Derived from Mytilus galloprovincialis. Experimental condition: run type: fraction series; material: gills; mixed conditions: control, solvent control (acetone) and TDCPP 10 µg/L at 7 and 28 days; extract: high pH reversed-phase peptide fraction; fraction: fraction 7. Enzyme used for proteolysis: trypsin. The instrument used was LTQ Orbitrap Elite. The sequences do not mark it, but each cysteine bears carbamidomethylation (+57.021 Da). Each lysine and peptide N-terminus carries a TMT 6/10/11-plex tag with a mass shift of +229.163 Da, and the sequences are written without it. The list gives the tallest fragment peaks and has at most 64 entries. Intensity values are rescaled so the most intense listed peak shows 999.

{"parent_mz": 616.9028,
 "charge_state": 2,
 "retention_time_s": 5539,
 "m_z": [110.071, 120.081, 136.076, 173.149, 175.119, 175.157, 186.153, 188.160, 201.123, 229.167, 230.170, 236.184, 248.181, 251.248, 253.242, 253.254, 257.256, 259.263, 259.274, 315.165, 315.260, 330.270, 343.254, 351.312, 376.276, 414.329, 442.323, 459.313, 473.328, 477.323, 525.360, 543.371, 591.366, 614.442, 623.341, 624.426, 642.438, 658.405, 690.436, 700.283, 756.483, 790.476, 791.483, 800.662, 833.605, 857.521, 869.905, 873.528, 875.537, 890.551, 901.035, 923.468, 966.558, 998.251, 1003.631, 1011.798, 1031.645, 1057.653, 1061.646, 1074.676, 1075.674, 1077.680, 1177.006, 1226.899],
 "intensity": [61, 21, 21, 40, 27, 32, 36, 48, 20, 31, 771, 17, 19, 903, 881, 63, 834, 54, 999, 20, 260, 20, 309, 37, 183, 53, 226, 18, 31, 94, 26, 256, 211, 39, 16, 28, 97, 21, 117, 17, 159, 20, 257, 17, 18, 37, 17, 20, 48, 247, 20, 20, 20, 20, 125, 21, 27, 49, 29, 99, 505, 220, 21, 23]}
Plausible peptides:
1) LVTVNTK (prob. 0.50)
2) IVTVNTK (prob. 0.50)
Annotation (best match): 376.276: y1 +K; 477.323: y2 +T; 591.366: y3 +N; 690.436: y4 +V; 791.483: y5 +T; 890.551: y6 +V; 343.254: b1 +L; 442.323: b2 +V; 543.371: b3 +T; 642.438: b4 +V; 756.483: b5 +N; 459.313: y2-H2O; 873.528: y6-NH3; 525.360: b3-H2O; 624.426: b4-H2O; 315.260: a1; 414.329: a2; 614.442: a4; 315.165: int(TVN); 230.170: tag ion